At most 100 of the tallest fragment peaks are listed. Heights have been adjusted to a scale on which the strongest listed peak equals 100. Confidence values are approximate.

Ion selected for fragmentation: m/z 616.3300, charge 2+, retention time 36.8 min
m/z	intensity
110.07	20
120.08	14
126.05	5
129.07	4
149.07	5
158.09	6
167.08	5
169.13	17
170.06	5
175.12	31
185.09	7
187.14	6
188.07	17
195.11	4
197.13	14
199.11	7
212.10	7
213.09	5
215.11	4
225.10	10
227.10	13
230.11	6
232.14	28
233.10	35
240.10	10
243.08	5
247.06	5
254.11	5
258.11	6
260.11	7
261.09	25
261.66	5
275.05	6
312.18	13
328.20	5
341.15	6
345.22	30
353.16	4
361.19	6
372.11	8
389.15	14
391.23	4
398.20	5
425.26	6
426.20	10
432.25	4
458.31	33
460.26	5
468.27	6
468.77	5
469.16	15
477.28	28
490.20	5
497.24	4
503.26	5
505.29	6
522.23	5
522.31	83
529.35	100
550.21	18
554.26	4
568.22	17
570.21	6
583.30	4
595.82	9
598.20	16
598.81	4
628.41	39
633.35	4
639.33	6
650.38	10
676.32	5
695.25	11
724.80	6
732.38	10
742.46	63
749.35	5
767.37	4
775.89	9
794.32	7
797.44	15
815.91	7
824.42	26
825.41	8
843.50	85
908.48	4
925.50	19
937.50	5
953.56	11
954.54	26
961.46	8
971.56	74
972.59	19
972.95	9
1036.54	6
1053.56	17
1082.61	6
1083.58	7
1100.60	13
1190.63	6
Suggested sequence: MQ[Deamidated]QTNVALLGR
Estimated confidence: 99%
Alternative assignments: none
Modifications: deamidation on Q2; Chemical formula: C51H90N16O17S; Intensity explained: 49%; Backbone bonds with an ion: 10 of 10; Source protein: Stabilizer of axonemal microtubules 4 (SAXO4, Q7Z5V6); Precursor neutral mass: 1230.645 Da; Residues the ladder does not order: none
Assigned peaks: 175.12: y1 +R; 232.14: y2 +G; 345.22: y3 +L; 458.31: y4 +L; 529.35: y5 +A; 628.41: y6 +V; 742.46: y7 +N; 843.50: y8 +T; 971.56: y9 +Q; 1100.60: y10 +Q[Deamidated]; 261.09: b2 +MQ[Deamidated]; 389.15: b3 +Q; 490.20: b4 +T; 158.09: y1-NH3; 215.11: y2-NH3; 328.20: y3-NH3; 953.56: y9-H2O; 954.54: y9-NH3; 477.28: y9-H2O^2+; 1083.58: y10-NH3; 243.08: b2-H2O; 233.10: a2; 212.10: internal QT-H2O; 230.11: internal QT; 258.11: internal Q[Deamidated]Q

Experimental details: The analysed material came from Homo sapiens. The digesting enzyme was trypsin. Frag. method: HCD.